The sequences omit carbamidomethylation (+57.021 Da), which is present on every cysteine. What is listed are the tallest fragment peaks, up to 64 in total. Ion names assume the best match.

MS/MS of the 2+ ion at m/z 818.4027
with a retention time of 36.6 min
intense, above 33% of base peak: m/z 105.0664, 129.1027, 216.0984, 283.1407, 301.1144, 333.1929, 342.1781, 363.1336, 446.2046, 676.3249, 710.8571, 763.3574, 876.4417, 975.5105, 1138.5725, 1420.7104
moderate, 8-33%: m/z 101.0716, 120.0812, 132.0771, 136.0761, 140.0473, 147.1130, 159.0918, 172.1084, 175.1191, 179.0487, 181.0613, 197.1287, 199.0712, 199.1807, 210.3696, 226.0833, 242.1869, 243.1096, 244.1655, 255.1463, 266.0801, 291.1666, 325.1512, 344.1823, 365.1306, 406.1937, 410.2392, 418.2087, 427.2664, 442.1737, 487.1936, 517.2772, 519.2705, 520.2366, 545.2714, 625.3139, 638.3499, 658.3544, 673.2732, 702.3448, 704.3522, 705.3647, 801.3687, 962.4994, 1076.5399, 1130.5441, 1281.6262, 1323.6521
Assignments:
- 101.0716: immonium Q
- 129.1027: y1-H2O
- 136.0761: immonium Y
- 147.1130: y1
- 199.0712: b2-NH3
- 216.0984: b2
- 283.1407: int(QPG)
- 291.1666: y3
- 406.1937: y4
- 446.2046: int(PGQY)
- 520.2366: y5
- 545.2714: int(PGQYV)
- 658.3544: int(PGQYVL)
- 676.3249: y7
- 702.3448: y14-NH3^2+
- 710.8571: y14^2+
- 763.3574: y8
- 876.4417: y9
- 975.5105: y10
- 1138.5725: y11
- 1323.6521: y13
- 1420.7104: y14
Putative IDs:
1) SQPGQYVLSGVNN[Deamidated]GSK (98%)
PTMs: deamidation on N13
Formula: C69H110N20O26
Calculated mass: 1634.7900 Da
Error: +0.5 ppm
Cleavages seen: 11 of 15
From protein: SHC-transforming protein 1-like (LOC116299283, A0A6P8I717)
Measured neutral mass: 1634.791 Da

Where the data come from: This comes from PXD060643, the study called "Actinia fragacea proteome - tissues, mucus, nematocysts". Sample species: Actinia fragacea. Experimental condition: extract: SDT buffer protein extract, trypsin digest. Protein cleavage by trypsin. MS/MS on Q Exactive HF, fragmentation by HCD.